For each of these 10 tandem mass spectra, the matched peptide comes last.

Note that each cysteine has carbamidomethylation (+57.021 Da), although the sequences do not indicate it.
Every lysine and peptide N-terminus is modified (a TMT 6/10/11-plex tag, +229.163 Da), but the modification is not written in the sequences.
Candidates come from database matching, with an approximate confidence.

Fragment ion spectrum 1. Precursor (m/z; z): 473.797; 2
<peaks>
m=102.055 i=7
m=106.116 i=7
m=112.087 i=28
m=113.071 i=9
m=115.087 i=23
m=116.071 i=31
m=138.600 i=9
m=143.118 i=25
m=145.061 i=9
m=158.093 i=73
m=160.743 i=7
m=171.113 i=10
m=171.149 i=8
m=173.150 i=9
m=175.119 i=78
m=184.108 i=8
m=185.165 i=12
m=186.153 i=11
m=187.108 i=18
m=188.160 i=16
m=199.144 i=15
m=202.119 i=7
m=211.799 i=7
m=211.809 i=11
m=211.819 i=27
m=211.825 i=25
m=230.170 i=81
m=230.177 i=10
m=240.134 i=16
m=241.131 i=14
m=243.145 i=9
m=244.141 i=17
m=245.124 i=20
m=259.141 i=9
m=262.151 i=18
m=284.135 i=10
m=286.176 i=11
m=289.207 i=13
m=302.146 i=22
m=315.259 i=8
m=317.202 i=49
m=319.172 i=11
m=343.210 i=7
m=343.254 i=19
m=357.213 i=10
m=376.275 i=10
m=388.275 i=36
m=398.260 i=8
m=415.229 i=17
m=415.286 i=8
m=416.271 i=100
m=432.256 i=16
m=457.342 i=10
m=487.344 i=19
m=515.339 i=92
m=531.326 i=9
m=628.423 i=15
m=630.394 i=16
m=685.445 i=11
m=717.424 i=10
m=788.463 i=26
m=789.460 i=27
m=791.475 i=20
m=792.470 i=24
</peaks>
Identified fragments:
112.087  imm(R-NH3)
143.118  internal-LG-CO
145.061  internal-GS
158.093  y_1-NH3
171.113  internal-LG
171.149  internal-VV-CO
175.119  y_1
199.144  internal-VV
230.170  tag ion
244.141  y_2-H2O
245.124  y_2-NH3
262.151  y_2
289.207  a_1
302.146  y_3-NH3
317.202  b_1
319.172  y_3
357.213  internal-VLGS
388.275  a_2
398.260  b_2-H2O
415.229  y_4-NH3
416.271  b_2
432.256  y_4
487.344  a_3
515.339  b_3
531.326  y_5
628.423  b_4
630.394  y_6
685.445  b_5
Putative peptide: SVVLGSR
Reliability: very high
Modified residues: only the fixed ones | Residues whose order the peaks leave open: none

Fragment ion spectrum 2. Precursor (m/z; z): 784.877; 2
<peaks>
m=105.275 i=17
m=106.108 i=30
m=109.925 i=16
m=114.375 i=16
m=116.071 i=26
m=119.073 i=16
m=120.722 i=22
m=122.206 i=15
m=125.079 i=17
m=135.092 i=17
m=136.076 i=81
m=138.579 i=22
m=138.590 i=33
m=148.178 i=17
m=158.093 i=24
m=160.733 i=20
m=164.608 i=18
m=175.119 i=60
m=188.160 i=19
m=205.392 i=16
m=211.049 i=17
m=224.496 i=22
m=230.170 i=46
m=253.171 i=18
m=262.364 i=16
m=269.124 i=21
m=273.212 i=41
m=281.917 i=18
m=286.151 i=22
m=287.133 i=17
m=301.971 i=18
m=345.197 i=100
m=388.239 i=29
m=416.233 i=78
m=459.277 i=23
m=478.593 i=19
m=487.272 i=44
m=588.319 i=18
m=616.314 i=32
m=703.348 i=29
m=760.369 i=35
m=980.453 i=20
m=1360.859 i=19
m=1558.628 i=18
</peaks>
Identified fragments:
136.076  imm(Y)
158.093  y_1-NH3
175.119  y_1
230.170  tag ion
269.124  internal-TNA-H2O
286.151  y_2-NH3
287.133  internal-TNA
345.197  b_1
388.239  a_2
416.233  b_2
459.277  a_3
487.272  b_3
588.319  a_4
616.314  b_4
703.348  b_5
760.369  b_6
980.453  b_8
Putative peptide: DAAESGYGTNAQR
Reliability: very high
Modified residues: only the fixed ones | Protein match: Nitric oxide synthase-interacting protein homolog (CG6179, Q9VWV8) | Protein positions: 22-34 | Species: Drosophila melanogaster | Residues whose order the peaks leave open: Y7-G8, T9-Q12

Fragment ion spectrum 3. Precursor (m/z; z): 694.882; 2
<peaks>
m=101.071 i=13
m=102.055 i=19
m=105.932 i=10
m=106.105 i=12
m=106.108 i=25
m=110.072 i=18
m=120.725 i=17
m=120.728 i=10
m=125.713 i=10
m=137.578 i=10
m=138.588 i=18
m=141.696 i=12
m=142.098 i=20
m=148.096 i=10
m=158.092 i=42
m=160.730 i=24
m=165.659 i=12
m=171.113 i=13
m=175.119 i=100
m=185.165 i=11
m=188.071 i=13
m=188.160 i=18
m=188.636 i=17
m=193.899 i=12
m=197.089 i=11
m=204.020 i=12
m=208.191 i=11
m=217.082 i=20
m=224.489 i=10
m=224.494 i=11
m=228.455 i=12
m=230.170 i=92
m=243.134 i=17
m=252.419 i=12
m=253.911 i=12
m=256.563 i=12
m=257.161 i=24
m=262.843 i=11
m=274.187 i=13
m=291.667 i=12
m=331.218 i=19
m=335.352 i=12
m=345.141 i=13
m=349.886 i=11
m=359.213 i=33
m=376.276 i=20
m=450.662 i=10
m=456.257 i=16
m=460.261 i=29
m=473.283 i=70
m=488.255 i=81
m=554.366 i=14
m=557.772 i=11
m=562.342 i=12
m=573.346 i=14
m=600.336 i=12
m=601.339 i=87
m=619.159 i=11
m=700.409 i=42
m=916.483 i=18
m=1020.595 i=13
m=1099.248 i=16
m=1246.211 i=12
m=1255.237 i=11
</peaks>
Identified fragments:
101.071  imm(Q)
102.055  imm(E)
158.092  y_1-NH3
171.113  internal-AV
175.119  y_1
217.082  internal-TD
230.170  tag ion
243.134  internal-EL
257.161  y_2-NH3
274.187  y_2
331.218  a_1
345.141  internal-TDQ
359.213  b_1
456.257  y_4-NH3
460.261  a_2
473.283  y_4
488.255  b_2
573.346  a_3
601.339  b_3
700.409  b_4
916.483  b_6
Putative peptide: EELVTDQAVR
Reliability: very high
Modified residues: only the fixed ones | Protein match: Protein krasavietz (kra, Q9VNE2) | Protein positions: 311-320 | Species: Drosophila melanogaster | Residues whose order the peaks leave open: T5-D6, Q7-A8

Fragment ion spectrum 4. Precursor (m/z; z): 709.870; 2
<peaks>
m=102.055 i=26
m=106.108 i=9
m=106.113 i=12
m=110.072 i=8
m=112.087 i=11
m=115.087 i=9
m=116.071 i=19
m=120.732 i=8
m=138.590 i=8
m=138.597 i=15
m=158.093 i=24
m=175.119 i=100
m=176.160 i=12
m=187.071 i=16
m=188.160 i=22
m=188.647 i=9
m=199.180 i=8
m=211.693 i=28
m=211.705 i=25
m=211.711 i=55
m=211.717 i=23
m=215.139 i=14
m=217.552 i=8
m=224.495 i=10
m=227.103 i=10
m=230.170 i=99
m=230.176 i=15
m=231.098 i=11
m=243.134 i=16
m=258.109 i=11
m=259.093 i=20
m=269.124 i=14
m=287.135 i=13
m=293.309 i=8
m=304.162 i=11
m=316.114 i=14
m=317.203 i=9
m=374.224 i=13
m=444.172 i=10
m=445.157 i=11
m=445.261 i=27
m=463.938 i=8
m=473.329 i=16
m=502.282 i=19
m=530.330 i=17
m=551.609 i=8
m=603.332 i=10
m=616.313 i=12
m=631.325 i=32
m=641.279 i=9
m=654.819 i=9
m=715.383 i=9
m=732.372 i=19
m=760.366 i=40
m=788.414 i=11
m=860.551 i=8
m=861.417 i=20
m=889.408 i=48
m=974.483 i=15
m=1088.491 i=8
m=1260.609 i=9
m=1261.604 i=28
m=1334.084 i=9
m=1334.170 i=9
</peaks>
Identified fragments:
102.055  imm(E)
112.087  imm(R-NH3)
158.093  y_1-NH3
175.119  y_1
230.170  tag ion
258.109  internal-AGE
287.135  y_2-NH3
304.162  y_2
316.114  internal-GEE
317.203  b_1
374.224  b_2
445.157  internal-GEEE
445.261  b_3
502.282  b_4
530.330  y_4
603.332  a_5
631.325  b_5
732.372  a_6
760.366  b_6
788.414  y_6
861.417  a_7
889.408  b_7
974.483  y_8
Putative peptide: SGAGEEEIIER
Reliability: very high
Modified residues: only the fixed ones | Protein match: LD21924p (Dmel\CG9300, Q9VW10) | Protein positions: 460-470 | Species: Drosophila melanogaster | Residues whose order the peaks leave open: none

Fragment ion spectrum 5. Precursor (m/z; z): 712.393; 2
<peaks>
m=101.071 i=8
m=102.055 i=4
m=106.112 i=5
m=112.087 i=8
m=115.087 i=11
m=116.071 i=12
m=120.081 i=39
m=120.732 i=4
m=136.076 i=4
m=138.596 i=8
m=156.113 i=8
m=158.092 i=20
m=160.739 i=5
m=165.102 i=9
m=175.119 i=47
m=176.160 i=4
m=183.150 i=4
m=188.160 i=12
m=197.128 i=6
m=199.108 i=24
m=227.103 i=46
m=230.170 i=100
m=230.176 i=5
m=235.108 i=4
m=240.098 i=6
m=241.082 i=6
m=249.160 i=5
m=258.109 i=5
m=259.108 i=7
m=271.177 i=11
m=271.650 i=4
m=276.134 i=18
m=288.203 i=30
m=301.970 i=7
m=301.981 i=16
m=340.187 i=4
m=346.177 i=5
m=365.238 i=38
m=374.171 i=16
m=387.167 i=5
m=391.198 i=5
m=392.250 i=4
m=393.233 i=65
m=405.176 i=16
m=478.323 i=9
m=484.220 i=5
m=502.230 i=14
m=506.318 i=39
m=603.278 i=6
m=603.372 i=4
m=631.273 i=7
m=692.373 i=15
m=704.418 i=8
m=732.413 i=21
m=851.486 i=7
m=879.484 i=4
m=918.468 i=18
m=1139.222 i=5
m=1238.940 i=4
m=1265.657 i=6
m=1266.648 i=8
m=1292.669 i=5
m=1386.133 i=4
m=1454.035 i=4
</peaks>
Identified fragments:
101.071  imm(Q)
102.055  imm(E)
112.087  imm(R-NH3)
120.081  imm(F)
136.076  imm(Y)
158.092  y_1-NH3
175.119  y_1
199.108  internal-PE-CO
227.103  internal-PE
230.170  tag ion
240.098  internal-QE-H2O
258.109  internal-QE
271.177  y_2-NH3
276.134  internal-FQ
288.203  y_2
340.187  internal-LPE
365.238  a_1
374.171  internal-PEF
387.167  internal-EFQ-H2O
393.233  b_1
405.176  internal-EFQ
478.323  a_2
502.230  internal-PEFQ
506.318  b_2
603.372  b_3
631.273  internal-PEFQE
692.373  y_5
704.418  a_4
732.413  b_4
851.486  a_5
879.484  b_5
918.468  y_7
Putative peptide: YLPEFQELR
Reliability: very high
Modified residues: only the fixed ones | Protein match: Uroporphyrinogen decarboxylase (Urod, Q9V595) | Protein positions: 38-46 | Species: Drosophila melanogaster | Residues whose order the peaks leave open: Q6-E7

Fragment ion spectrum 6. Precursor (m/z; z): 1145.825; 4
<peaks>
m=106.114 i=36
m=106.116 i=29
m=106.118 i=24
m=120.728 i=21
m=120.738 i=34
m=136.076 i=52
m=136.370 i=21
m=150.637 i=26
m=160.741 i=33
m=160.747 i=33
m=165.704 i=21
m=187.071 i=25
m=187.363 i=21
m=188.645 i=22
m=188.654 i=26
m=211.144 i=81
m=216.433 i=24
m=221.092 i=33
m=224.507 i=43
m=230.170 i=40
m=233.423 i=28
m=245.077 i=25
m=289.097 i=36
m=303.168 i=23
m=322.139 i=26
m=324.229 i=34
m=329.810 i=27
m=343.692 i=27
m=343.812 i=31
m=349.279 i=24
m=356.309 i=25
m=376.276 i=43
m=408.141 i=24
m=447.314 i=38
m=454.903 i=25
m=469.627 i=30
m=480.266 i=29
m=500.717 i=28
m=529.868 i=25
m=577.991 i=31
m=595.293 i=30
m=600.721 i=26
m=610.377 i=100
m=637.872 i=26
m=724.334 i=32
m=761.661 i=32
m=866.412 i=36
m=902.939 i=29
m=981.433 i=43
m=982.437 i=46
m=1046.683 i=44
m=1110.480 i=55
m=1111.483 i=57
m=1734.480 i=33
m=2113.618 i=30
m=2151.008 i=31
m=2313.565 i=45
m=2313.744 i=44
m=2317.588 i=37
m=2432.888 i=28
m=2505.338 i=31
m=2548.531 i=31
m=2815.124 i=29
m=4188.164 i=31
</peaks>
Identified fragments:
136.076  imm(Y)
230.170  tag ion
324.229  internal-PLL
376.276  y_1
408.141  internal-YDE
447.314  y_2
480.266  b_2
595.293  b_3
610.377  y_3
724.334  b_4
866.412  b_6
981.433  b_7
982.437  b_7 isotope
1046.683  y_7
1110.480  b_8
1111.483  b_8 isotope
Putative peptide: SYDEAADELSQVCQLYEEVYGELADELGQPLLLYAK
Reliability: high
Modified residues: only the fixed ones | Protein match: Nuclear autoantigenic sperm protein homolog (Nasp, Q9I7K6) | Protein positions: 74-109 | Species: Drosophila melanogaster | Residues whose order the peaks leave open: S1-Y2, L9-Q29, P30-L33

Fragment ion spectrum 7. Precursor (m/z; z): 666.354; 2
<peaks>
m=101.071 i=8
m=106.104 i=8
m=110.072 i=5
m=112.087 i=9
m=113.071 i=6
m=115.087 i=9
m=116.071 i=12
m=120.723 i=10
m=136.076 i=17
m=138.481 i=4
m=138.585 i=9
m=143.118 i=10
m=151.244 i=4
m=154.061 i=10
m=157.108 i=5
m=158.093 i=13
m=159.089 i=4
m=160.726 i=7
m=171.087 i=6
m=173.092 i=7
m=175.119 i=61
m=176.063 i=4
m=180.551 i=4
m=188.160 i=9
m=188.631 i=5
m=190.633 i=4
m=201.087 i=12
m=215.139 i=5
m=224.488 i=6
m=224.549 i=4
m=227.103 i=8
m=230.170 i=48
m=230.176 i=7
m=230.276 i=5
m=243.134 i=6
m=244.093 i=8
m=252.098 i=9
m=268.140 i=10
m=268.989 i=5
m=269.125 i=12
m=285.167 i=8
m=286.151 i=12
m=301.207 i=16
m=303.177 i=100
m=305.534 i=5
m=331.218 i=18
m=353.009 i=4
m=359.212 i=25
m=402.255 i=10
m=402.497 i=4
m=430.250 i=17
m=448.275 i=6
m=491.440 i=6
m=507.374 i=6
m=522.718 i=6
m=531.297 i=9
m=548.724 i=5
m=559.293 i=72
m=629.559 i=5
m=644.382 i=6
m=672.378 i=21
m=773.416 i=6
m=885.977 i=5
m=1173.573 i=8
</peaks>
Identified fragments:
101.071  imm(Q)
112.087  imm(R-NH3)
157.108  y_1-H2O
158.093  y_1-NH3
173.092  internal-AE-CO
175.119  y_1
201.087  internal-AE
215.139  internal-EI-CO
230.170  tag ion
243.134  internal-EI
244.093  internal-DQ
285.167  y_2-H2O
286.151  y_2-NH3
303.177  y_2
331.218  a_1
359.212  b_1
402.255  a_2
430.250  b_2
531.297  a_3
559.293  b_3
644.382  a_4
672.378  b_4
773.416  y_6
Putative peptide: EAEILEDQR
Reliability: very high
Modified residues: only the fixed ones | Residues whose order the peaks leave open: L5-D7

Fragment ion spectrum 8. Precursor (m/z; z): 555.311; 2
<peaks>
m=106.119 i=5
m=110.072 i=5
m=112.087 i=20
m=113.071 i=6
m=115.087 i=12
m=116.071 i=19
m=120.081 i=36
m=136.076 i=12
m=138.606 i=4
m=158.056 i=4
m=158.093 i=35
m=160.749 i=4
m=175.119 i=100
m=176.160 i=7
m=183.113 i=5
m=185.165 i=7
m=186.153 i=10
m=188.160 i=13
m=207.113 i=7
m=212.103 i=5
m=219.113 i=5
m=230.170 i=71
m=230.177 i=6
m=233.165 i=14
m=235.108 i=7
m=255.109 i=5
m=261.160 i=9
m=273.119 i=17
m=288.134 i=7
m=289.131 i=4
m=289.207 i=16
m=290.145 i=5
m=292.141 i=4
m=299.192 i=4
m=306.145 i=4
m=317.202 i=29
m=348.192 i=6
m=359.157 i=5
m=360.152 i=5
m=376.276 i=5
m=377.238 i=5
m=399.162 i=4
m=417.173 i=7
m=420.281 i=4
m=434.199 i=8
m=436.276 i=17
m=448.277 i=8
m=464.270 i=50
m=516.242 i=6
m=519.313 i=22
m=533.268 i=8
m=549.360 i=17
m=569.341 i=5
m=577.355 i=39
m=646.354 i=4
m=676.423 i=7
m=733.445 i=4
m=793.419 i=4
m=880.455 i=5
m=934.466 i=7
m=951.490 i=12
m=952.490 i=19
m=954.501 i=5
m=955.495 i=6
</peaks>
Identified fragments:
112.087  imm(R-NH3)
120.081  imm(F)
158.093  y_1-NH3
175.119  y_1
230.170  tag ion
233.165  internal-FI-CO
261.160  internal-FI
273.119  y_2-NH3
289.207  a_1
290.145  y_2
317.202  b_1
359.157  internal-VGSD
360.152  y_3-NH3
417.173  y_4-NH3
434.199  y_4
436.276  a_2
464.270  b_2
516.242  y_5-NH3
533.268  y_5
549.360  a_3
577.355  b_3
646.354  y_6
676.423  b_4
733.445  b_5
793.419  y_7
Putative peptide: SFIVGSDR
Reliability: very high
Modified residues: only the fixed ones | Protein match: SD25546p (SMC6, Q9VCB8) | Protein positions: 581-588 | Species: Drosophila melanogaster | Residues whose order the peaks leave open: none

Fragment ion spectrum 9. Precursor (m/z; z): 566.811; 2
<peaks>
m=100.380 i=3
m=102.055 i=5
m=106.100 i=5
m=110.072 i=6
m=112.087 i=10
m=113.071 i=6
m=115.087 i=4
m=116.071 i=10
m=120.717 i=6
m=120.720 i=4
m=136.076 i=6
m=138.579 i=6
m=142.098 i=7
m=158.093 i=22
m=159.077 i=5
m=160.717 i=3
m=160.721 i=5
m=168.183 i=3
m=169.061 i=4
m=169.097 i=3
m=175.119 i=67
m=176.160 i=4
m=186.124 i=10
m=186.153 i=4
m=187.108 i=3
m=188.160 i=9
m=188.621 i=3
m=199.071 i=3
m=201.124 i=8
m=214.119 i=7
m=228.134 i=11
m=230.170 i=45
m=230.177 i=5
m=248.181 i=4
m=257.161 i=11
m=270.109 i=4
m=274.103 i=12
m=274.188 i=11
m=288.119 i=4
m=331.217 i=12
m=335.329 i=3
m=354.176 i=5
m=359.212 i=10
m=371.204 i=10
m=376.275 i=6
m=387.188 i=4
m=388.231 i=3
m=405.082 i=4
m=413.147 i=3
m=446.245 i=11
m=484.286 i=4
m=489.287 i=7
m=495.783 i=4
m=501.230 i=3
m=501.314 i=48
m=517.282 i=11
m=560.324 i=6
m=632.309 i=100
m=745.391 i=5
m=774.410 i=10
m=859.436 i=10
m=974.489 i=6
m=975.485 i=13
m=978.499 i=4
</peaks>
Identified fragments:
102.055  imm(E)
112.087  imm(R-NH3)
158.093  y_1-NH3
159.077  internal-SA
175.119  y_1
186.124  internal-NV-CO
214.119  internal-NV
228.134  internal-IN
230.170  tag ion
257.161  y_2-NH3
274.103  internal-SAD
274.188  y_2
331.217  a_1
359.212  b_1
371.204  y_3-NH3
387.188  internal-SADI
388.231  y_3
446.245  b_2
484.286  y_4-NH3
489.287  a_3
501.314  y_4
517.282  b_3
632.309  b_4
745.391  b_5
774.410  y_7
859.436  b_6
Putative peptide: ESADINVR
Reliability: very high
Modified residues: only the fixed ones | Protein match: Transcription initiation factor TFIID subunit 5 (Taf5, P49846) | Protein positions: 426-433 | Species: Drosophila melanogaster | Residues whose order the peaks leave open: none

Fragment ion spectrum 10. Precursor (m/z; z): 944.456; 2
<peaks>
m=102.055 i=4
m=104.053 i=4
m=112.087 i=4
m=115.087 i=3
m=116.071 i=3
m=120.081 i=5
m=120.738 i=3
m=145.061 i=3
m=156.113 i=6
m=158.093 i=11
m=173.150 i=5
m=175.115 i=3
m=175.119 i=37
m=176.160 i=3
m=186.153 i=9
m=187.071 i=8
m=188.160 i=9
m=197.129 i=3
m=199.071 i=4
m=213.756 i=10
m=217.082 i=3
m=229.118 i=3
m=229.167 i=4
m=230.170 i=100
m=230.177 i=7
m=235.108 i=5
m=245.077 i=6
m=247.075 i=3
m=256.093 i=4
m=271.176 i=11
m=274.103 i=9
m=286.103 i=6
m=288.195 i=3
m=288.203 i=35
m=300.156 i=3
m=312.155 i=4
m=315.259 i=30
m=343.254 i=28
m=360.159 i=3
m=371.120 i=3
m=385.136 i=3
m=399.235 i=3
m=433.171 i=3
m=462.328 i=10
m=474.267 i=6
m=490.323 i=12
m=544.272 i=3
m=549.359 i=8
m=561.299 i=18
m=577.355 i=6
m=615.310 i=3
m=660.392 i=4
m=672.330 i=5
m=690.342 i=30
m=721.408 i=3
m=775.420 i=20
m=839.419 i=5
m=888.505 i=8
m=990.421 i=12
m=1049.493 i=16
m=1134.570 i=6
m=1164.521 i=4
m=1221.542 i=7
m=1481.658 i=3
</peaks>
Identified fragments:
102.055  imm(E)
104.053  imm(M)
112.087  imm(R-NH3)
120.081  imm(F)
145.061  internal-SG
158.093  y_1-NH3
175.119  y_1
187.071  internal-GE
199.071  internal-ES-H2O
217.082  internal-ES
229.118  internal-DL
230.170  tag ion
235.108  internal-FS
245.077  internal-DE
247.075  internal-MD
256.093  internal-ESG-H2O
271.176  y_2-NH3
274.103  internal-ESG
288.203  y_2
300.156  internal-GEI
315.259  a_1
343.254  b_1
360.159  internal-DLM
399.235  y_3-H2O
462.328  a_2
474.267  y_4
490.323  b_2
544.272  y_5-NH3
549.359  a_3
561.299  y_5
577.355  b_3
660.392  b_4-CH4SO
672.330  y_6-H2O
690.342  y_6
775.420  b_5-CH4SO
839.419  b_5
888.505  b_6-CH4SO
1049.493  y_9
1134.570  b_8-CH4SO
1164.521  y_10
1481.658  y_13-CH4SO
Putative peptide: LFSM(ox)DLMDESGEIR
Reliability: very high
Modified residues: oxidation on M4 | Protein match: Replication protein A 70 kDa DNA-binding subunit (RPA1, Q24492) | Protein positions: 203-216 | Species: Drosophila melanogaster | Residues whose order the peaks leave open: L6-D8, G11-E12

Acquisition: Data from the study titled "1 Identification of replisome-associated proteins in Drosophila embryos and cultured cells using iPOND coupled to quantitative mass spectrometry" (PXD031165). Sample organism: Drosophila melanogaster. Recorded for this sample: material: whole embryos; time: 3-5 h after egg laying (post-MZT); extract: iPOND streptavidin pull-down of EdU-labelled nascent chromatin; multiplexed conditions: EdU pulse and thymidine chase replicates. Digestion: trypsin. The spectra were recorded with HCD fragmentation.